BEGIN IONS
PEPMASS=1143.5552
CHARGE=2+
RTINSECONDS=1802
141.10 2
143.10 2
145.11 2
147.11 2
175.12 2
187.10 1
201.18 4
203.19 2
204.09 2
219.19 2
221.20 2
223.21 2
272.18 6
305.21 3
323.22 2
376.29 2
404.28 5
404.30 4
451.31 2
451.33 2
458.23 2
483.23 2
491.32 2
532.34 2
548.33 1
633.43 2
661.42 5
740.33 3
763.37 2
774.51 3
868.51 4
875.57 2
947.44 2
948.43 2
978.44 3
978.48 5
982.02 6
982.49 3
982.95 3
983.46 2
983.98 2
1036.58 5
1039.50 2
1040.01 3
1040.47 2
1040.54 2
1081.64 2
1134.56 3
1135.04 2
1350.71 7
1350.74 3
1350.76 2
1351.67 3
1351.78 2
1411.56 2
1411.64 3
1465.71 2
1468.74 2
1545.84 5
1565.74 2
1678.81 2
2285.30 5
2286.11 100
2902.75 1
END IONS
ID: (itraq8)-VSGLLTGC(cam)TDSQGFTGEPR 0.99
Modifications: an iTRAQ 8-plex tag on the N-terminus and carbamidomethylation on C8
Molecular formula: C89[13C]7H156N27[15N]O34S
Precursor error: -13.4 ppm
Explained intensity: 17%
Backbone bonds with an ion: 11 of 18
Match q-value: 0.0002
From protein: Peptidase A1 domain-containing protein (Ahy_A04g021276, A0A445DK78)
Residues: 139-157
Taxon: Arachis hypogaea
Observed mass: 2285.096 Da
Residues whose order the peaks leave open: G7-D10, S11-Q12, G13-T15, G16-E17
Annotated peaks: 272.18 [y2], 404.28 [b1], 978.48 [y9], 661.42 [b4], 1134.56 [precursor-H2O++], 774.51 [b5], 491.32 [b2], 458.23 [y4], 875.57 [b6], 763.37 [y7], 175.12 [y1], 1135.04 [precursor-NH3++], 376.29 [a1], 633.43 [a4], 548.33 [b3]

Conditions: The sample is from Arachis hypogaea. Experimental condition: run type: fraction series; material: shell; extract: high-pH reversed-phase peptide fraction; itraq channels: mixed treatment conditions. The digestion used trypsin. Data acquired on TripleTOF 5600.